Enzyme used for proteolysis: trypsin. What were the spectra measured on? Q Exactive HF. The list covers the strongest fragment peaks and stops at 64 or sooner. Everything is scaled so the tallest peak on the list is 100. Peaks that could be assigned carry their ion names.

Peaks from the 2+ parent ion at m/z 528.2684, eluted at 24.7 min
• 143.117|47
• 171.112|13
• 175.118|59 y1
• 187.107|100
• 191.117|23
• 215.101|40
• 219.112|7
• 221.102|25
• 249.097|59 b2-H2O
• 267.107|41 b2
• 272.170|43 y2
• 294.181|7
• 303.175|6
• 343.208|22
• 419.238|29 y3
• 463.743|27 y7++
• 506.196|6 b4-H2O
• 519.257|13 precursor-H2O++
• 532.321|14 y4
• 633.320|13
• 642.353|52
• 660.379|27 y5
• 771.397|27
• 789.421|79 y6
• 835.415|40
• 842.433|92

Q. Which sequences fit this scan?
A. EHEQIFPR (secure, 99%)

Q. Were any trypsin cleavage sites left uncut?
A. None.

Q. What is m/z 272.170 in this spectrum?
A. m/z 272.170, ion y2, the last 2 residues (PR), charge 1+.